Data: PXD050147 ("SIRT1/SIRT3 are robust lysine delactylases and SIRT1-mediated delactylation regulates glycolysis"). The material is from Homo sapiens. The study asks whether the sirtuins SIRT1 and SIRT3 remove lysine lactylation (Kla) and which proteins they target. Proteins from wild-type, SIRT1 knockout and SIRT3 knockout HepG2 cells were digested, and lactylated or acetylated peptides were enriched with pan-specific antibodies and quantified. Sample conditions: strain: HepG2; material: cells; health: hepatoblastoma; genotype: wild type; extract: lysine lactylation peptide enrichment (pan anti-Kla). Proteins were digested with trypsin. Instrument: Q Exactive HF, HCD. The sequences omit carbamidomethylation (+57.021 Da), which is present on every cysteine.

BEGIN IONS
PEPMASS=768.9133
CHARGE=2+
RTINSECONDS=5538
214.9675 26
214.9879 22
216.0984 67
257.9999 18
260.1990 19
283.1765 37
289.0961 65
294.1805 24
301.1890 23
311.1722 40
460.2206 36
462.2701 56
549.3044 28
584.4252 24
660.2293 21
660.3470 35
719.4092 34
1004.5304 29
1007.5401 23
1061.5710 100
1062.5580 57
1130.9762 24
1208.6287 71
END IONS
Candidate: GGTLFGGEVCK[Lactyl]VIK
Confidence: 35%
Matched peaks: y9 at 1061.5710; y10 at 1208.6287; b3 at 216.0984; b4-H2O at 311.1722; internal VCK[Lactyl] at 460.2206; y5 at 719.4092; y8 at 1004.5304; y2 at 260.1990